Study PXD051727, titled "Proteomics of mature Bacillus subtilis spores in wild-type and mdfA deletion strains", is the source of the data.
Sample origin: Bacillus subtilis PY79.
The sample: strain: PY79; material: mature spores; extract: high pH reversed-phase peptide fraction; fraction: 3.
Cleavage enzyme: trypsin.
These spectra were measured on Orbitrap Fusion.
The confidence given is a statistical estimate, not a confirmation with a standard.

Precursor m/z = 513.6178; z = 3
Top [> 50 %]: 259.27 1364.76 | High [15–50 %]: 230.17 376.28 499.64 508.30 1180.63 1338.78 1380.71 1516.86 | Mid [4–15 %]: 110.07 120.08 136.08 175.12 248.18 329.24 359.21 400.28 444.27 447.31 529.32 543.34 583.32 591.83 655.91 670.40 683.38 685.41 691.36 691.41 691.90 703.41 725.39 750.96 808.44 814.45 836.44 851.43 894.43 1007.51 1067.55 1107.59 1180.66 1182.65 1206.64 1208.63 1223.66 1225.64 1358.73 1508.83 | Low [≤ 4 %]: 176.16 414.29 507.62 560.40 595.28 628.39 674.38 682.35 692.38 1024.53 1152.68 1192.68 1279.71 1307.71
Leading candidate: [TMT6plex]-EIGVGEIASISGR and a sodium ion in place of a proton (+21.982 Da), position not fixed by the fragments
Est. probability: 0.40
Observed mass: 1537.832 Da
What each peak is: 175.12 [y1]; 230.17 [whole tag]; 359.21 [b1]; 507.62 [precursor-H2O+++]; 529.32 [b3]; 628.39 [b4]; 685.41 [b5]; 703.41 [y7]; 808.44 [a6]; 836.44 [b6]; 894.43 [y9-NH3]; 1067.55 [y11]; 1107.59 [b9]; 1180.63 [y12]; 1279.71 [a11]; 1307.71 [b11]